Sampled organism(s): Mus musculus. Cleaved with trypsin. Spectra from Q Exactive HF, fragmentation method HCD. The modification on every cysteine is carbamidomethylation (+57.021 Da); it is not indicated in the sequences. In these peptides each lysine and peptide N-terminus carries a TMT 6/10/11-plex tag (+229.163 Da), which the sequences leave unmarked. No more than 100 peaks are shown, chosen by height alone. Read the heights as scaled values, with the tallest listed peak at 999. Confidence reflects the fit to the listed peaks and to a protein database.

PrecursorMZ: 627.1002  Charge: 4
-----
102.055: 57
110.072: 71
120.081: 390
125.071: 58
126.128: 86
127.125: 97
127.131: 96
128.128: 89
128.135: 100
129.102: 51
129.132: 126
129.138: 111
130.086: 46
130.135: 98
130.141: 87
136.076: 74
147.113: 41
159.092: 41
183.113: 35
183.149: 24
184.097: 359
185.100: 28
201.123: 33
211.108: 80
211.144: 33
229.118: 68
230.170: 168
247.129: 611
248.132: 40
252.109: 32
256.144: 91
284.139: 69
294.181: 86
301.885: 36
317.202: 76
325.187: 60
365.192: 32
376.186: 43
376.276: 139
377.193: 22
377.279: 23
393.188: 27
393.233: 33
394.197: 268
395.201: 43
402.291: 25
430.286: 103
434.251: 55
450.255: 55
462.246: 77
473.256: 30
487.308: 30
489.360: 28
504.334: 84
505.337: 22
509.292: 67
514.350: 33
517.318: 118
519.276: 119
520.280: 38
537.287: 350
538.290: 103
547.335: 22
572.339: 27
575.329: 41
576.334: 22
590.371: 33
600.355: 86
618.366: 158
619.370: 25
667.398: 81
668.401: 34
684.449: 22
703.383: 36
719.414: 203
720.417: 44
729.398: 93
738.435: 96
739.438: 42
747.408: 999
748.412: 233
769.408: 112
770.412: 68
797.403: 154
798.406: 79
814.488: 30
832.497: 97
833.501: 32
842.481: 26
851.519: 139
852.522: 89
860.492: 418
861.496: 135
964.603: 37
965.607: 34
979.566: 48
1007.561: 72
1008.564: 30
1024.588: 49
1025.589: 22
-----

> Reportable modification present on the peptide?
No, none to report.

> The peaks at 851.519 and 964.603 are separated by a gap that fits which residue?
The two peaks differ by 113.084; this matches leucine or isoleucine (L/I), residue mass 113.084.

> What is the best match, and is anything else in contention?
1. YGSPYPWPLNHILAYQK 99%

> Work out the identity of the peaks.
{"376.28": "y1", "504.33": "y2", "667.40": "y3", "738.44": "y4", "851.52": "y5", "964.60": "y6", "393.23": "b1", "450.26": "b2", "537.29": "b3", "797.40": "b5", "487.31": "y2-NH3", "519.28": "b3-H2O", "509.29": "a3", "769.41": "a5", "325.19": "int(PLN)", "365.19": "int(LNH)", "462.25": "int(PLNH)", "575.33": "int(PLNHI)", "110.07": "imm(H)", "136.08": "imm(Y)", "159.09": "imm(W)", "230.17": "cleaved tag", "126.13": "reporter", "127.13": "reporter", "127.13": "reporter", "128.13": "reporter", "128.14": "reporter", "129.13": "reporter", "129.14": "reporter", "130.14": "reporter", "130.14": "reporter", "377.28": "y1 iso1", "505.34": "y2 iso1", "520.28": "b3-H2O iso1", "538.29": "b3 iso1", "576.33": "int(PLNHI) iso1", "668.40": "y3 iso1", "739.44": "y4 iso1", "770.41": "a5 iso1", "798.41": "b5 iso1", "852.52": "y5 iso1", "965.61": "y6 iso1"}